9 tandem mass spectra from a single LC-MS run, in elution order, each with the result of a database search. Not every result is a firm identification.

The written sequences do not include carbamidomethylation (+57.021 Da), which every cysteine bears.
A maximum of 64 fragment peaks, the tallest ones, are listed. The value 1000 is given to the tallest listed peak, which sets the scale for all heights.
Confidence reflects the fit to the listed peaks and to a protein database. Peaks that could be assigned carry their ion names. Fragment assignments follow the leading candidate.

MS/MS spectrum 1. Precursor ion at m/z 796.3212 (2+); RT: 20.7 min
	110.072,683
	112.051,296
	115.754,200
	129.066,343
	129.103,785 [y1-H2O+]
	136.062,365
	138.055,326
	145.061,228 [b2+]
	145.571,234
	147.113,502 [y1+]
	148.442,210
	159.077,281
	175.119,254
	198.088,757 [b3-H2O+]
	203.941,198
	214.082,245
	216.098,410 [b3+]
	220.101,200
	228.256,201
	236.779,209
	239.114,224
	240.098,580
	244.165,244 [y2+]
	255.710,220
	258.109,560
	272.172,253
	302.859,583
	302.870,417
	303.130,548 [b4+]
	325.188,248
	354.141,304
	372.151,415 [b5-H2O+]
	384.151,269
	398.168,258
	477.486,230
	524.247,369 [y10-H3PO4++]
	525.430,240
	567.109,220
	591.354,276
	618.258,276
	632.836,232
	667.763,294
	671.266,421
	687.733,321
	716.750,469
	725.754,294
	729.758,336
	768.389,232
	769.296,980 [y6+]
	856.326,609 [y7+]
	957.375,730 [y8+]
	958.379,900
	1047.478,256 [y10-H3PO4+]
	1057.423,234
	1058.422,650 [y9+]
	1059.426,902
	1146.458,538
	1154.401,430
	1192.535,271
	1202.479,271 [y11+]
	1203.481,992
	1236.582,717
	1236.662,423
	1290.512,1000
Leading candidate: GSASSGSTTSPTCS(+79.97)PK (very likely); GSASSGSTTSPT(+79.97)CSPK (long shot)
Modifications: phosphorylation on S14
From protein: Sterile alpha motif domain-containing protein 14 (SAMD14, Q8IZD0)
Protein positions: 247-262
Taxon: Homo sapiens

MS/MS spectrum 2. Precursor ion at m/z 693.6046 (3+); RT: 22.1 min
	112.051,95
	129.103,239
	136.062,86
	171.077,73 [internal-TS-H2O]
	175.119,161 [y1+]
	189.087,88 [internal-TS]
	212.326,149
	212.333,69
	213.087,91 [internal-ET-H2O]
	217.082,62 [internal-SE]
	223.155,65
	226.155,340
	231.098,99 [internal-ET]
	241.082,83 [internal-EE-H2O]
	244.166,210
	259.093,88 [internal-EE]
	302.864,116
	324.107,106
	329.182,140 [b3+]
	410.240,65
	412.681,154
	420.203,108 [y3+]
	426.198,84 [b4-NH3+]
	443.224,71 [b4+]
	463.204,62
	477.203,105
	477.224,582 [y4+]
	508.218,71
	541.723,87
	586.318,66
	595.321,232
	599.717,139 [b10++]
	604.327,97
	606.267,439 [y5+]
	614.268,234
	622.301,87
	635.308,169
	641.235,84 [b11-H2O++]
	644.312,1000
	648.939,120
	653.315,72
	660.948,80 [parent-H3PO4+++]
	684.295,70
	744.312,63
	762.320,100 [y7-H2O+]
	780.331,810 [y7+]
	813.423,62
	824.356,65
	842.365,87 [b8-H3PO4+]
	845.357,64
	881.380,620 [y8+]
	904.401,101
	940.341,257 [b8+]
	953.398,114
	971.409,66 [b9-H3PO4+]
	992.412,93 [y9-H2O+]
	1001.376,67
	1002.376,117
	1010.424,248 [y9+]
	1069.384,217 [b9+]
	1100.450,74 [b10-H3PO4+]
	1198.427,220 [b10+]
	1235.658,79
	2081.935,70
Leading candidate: KAENS(+79.97)SNEEETSSEGNMR (toss-up); KAENSS(+79.97)NEEETSSEGNMR (toss-up)
From protein: SPARC-like protein 1 (SPARCL1, Q14515)
Protein positions: 409-426
Taxon: Homo sapiens

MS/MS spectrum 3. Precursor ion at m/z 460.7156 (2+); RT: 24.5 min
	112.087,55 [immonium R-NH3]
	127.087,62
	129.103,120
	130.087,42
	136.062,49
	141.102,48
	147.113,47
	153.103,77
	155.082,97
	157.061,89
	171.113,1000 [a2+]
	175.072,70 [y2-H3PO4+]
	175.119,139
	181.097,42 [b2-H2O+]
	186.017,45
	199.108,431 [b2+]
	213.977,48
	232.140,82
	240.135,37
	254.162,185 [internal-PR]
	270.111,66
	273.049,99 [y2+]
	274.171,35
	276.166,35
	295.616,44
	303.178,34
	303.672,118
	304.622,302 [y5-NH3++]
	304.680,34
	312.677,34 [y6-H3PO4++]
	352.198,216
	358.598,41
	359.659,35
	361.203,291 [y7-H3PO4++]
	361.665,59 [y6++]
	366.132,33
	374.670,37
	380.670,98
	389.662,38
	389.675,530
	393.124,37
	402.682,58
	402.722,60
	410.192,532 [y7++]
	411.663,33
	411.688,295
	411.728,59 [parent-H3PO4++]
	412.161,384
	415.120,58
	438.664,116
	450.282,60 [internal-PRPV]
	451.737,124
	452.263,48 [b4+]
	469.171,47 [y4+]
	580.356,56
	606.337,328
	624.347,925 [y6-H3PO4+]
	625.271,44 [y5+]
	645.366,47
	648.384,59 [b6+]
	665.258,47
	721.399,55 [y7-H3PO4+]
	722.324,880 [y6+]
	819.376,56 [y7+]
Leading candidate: TPPRPVS(+79.97)S (likely); TPPRPVSS(+79.97) (long shot)
From protein: MAP kinase-activating death domain protein (MADD, Q8WXG6)
Protein positions: 1640-1647
Taxon: Homo sapiens

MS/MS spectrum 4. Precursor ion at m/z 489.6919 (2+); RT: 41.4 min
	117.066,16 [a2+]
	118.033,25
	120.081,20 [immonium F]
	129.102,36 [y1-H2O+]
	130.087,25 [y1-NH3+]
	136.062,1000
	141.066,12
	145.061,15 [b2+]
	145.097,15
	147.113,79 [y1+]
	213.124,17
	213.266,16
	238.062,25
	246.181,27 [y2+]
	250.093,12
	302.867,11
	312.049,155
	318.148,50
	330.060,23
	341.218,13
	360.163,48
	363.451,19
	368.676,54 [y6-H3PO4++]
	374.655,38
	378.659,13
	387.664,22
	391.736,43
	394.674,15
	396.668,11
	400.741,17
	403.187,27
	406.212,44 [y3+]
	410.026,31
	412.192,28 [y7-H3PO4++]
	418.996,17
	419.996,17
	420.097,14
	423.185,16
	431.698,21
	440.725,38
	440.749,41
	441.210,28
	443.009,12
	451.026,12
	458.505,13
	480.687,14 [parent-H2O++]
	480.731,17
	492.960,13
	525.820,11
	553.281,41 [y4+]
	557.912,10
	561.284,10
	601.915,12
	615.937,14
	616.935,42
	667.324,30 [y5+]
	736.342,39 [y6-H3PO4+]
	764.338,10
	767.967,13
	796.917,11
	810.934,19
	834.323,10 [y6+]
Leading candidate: GSS(+79.97)NFCVK (near certain)
Modifications: phosphorylation on S3
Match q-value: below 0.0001
From protein: S-adenosylhomocysteine hydrolase-like protein 1 (AHCYL1, O43865)
Protein positions: 101-108
Taxon: Homo sapiens

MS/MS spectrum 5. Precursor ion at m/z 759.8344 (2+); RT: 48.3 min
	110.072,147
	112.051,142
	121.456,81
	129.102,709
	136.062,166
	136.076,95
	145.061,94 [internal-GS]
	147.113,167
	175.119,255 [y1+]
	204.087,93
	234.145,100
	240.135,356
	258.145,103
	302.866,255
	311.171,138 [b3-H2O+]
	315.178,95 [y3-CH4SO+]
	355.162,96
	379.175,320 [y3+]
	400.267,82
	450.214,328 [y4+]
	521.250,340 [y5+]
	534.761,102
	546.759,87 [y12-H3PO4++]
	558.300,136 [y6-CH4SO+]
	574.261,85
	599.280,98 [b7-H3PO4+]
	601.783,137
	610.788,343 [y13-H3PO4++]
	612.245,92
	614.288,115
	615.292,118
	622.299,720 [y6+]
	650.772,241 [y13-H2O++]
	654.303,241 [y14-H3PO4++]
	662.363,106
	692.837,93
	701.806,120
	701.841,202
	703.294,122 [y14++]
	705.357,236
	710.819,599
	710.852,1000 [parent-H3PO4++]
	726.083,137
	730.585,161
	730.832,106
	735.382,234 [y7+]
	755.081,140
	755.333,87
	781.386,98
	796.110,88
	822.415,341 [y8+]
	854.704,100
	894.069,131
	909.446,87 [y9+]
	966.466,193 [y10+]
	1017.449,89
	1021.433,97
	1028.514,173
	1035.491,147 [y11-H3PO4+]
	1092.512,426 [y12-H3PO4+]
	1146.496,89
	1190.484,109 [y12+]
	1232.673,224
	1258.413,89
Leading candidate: LSQGS(+79.97)GSSITAAGM(+15.99)R (near certain)
Modifications: phosphorylation on S5 and oxidation on M14
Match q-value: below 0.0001
From protein: Ras/Rap GTPase-activating protein SynGAP (SYNGAP1, Q96PV0)
Protein positions: 891-905
Taxon: Homo sapiens

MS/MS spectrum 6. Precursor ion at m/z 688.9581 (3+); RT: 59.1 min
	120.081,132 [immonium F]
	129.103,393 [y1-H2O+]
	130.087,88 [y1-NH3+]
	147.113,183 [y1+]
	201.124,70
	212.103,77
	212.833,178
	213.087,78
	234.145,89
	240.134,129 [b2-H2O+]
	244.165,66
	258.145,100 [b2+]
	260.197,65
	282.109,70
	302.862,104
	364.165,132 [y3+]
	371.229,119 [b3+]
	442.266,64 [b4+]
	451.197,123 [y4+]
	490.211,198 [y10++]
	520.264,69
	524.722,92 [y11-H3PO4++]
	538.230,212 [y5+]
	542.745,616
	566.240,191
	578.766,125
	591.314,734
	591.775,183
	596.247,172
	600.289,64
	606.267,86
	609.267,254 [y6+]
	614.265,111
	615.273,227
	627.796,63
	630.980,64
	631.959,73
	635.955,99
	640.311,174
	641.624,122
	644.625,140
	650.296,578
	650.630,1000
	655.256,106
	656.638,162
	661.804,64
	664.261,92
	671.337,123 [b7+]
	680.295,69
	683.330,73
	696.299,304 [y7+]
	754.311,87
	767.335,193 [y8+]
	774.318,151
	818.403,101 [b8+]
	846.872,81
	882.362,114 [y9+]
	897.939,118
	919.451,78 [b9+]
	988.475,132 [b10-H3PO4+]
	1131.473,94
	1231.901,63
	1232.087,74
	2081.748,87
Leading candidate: KELAGGDFTS(+79.97)PDASASSCGK (near certain)
Modifications: phosphorylation on S10
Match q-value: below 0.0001
From protein: Neurabin-1 (PPP1R9A, Q9ULJ8)
Protein positions: 362-381
Taxon: Homo sapiens

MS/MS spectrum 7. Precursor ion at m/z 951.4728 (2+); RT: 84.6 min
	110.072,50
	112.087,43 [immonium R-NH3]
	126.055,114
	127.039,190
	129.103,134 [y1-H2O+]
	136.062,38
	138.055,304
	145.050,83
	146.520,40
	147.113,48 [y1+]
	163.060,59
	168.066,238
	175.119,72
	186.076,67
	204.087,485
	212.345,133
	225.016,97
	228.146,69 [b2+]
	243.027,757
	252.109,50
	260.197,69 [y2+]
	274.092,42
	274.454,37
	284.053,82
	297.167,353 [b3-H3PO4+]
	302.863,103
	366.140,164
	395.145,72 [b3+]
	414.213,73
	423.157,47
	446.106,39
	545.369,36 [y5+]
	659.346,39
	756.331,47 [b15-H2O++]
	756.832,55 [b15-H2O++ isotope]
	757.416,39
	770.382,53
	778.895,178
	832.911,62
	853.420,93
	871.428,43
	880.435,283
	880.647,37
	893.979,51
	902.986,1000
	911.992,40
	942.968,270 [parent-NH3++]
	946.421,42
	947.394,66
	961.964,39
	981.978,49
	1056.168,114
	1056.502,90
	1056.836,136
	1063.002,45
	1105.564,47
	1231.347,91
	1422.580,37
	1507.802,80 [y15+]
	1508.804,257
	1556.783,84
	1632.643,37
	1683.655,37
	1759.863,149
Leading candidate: RAS(+79.97)PPGTPTPEADATLLK (very likely)
Modifications: phosphorylation on S3
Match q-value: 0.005
From protein: GTP-binding protein REM 2 (REM2, Q8IYK8)
Protein positions: 25-42
Taxon: Homo sapiens

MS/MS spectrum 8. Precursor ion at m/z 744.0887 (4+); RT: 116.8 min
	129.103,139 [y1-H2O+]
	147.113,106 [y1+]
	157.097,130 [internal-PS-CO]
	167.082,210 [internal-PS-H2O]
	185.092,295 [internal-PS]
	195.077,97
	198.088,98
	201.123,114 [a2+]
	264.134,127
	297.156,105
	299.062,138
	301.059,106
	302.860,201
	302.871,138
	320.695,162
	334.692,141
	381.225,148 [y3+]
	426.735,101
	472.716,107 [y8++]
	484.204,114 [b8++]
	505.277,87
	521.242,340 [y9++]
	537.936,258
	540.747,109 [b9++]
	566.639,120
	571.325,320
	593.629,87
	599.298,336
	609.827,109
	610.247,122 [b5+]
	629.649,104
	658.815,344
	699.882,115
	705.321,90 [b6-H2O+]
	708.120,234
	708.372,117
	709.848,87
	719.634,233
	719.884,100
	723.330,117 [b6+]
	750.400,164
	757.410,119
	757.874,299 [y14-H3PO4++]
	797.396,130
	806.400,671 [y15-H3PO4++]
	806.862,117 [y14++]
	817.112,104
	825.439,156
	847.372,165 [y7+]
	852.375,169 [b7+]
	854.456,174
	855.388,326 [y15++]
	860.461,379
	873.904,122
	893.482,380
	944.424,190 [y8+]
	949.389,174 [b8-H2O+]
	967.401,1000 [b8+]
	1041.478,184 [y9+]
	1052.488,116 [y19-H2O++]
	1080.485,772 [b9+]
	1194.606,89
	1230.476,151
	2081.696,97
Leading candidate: EVHDELEDLPSPPPPLS(+79.97)PPPTTS(+79.97)PHK (likely); EVHDELEDLPSPPPPLS(+79.97)PPPTT(+79.97)SPHK (long shot); EVHDELEDLPSPPPPLS(+79.97)PPPT(+79.97)TSPHK (long shot)
From protein: Gephyrin (GPHN, Q9NQX3)
Protein positions: 178-203
Taxon: Homo sapiens

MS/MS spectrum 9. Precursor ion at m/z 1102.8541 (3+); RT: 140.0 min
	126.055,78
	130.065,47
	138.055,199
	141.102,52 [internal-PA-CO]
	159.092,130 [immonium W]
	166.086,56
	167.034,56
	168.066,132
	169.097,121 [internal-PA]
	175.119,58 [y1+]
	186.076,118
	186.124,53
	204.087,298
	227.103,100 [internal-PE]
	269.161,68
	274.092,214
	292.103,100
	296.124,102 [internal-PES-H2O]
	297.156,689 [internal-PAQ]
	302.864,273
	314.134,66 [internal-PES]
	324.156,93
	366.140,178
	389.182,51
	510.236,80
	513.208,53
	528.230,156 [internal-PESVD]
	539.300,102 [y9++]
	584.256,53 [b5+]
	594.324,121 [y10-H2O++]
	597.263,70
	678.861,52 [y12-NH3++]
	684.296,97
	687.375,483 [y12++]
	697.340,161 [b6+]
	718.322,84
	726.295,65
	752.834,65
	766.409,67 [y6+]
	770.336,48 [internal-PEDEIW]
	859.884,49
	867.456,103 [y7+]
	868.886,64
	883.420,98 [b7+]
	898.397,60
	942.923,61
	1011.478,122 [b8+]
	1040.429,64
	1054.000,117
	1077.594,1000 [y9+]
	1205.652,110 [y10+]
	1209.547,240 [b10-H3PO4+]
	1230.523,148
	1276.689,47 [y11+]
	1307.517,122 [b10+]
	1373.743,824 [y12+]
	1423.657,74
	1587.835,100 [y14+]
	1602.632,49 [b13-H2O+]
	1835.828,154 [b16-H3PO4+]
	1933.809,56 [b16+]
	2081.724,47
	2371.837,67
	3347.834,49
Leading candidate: IPEDEIWQS(+79.97)EPESVDVPAQPITTTFLER (very likely)
Modifications: phosphorylation on S9
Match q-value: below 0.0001
From protein: Amine oxidase [flavin-containing] B (MAOB, P27338)
Protein positions: 457-484
Taxon: Homo sapiens

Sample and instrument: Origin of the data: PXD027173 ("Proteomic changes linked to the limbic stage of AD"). The sample comes from Homo sapiens. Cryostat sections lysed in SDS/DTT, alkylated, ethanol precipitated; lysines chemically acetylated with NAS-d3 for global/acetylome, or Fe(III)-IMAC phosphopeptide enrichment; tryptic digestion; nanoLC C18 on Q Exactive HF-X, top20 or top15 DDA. Sample conditions: material: brain tissue, entorhinal cortex; clinical group: Alzheimer's disease (Braak stage III-IV); extract: Fe(III)-IMAC phosphopeptide enrichment. Peptides were generated by digestion with trypsin. Fragmentation: HCD.